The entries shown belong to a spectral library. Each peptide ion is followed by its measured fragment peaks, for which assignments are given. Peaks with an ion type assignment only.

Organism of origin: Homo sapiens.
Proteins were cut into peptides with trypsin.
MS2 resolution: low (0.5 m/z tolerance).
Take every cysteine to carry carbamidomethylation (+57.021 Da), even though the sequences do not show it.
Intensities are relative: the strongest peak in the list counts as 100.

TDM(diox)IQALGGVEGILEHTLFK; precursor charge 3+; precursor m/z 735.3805
BEGIN PEAKS
362.13 / 9 [b3-H2O]
380.22 / 22 [b3]
493.33 / 13 [b4]
494.53 / 4 [b4 isotope]
645.34 / 18 [y5]
663.60 / 25 [y18+++ or y12-NH3++]
672.17 / 12 [y12++]
674.32 / 15 [b6-H2O]
700.51 / 86 [y13++]
756.95 / 68 [y14++]
792.75 / 93 [y15++]
856.44 / 100 [y16++]
913.28 / 64 [y17++]
994.50 / 28 [y18++]
1001.63 / 4 [b10-NH3]
1057.71 / 16 [y9]
END PEAKS
Confidence: 0.90